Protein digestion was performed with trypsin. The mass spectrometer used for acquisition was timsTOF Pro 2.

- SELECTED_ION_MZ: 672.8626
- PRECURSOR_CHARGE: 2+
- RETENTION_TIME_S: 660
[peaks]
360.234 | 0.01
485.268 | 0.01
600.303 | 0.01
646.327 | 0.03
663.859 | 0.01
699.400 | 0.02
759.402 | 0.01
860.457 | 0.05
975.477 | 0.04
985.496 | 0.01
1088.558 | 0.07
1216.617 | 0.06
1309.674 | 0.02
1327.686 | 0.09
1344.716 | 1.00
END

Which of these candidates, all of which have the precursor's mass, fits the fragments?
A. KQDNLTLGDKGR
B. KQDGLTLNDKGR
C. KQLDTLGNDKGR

Choice C, KQLDTLGNDKGR. Totals of matched b and y ions: 4 for A, 4 for B and 10 for C.

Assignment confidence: 99%
Peak assignments: 360.23: y(3), 485.27: b(4), 600.30: y(11)-NH3++, 646.33: y(6), 663.86: prec-H2O++, 699.40: b(6), 759.40: y(7), 860.46: y(8), 975.48: y(9), 985.50: b(9), 1088.56: y(10), 1216.62: y(11), 1344.72: prec